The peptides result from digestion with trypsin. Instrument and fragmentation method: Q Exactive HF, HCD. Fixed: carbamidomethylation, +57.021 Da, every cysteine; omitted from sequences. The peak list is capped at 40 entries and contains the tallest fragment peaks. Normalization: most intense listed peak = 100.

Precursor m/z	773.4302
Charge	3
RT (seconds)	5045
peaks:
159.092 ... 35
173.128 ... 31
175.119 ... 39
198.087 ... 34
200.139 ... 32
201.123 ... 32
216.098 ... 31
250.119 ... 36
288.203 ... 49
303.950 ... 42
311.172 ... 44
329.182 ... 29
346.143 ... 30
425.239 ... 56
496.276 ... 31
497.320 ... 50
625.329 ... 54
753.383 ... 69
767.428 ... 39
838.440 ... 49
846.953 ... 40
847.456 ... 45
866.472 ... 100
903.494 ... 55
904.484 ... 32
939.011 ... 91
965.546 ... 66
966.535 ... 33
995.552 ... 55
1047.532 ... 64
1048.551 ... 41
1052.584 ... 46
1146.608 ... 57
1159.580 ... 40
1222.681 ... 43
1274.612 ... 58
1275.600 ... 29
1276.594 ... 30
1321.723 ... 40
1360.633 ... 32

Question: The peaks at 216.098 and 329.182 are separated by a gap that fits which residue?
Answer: Observed 113.084, residue mass 113.084, matched to leucine or isoleucine (L/I).

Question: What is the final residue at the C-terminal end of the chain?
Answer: R, that is, arginine.

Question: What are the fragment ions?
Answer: 175.12 (y1+ +R), 288.20 (y2+ +I), 625.33 (y5+ +SYS), 753.38 (y6+ +Q), 866.47 (y7+ +I), 965.55 (y8+ +V), 1222.68 (y10+ +EK), 846.95 (y14++), 903.49 (y15++ +I), 939.01 (y16++ +A), 995.55 (y17++ +L), 216.10 (b2+ +QS), 329.18 (b3+ +I), 838.44 (y14-NH3++), 198.09 (b2-H2O+), 311.17 (b3-H2O+), 425.24 (b4-NH3+), 496.28 (b5-NH3+), 767.43 (precursor-H2O+++), 173.13 (internal SI-CO), 201.12 (internal SI), 847.46 (y14++ M+1)

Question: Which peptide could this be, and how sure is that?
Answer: QSILAIQNEVEKVIQSYSIR (prob. 0.99)

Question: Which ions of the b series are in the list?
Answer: b2 and b3.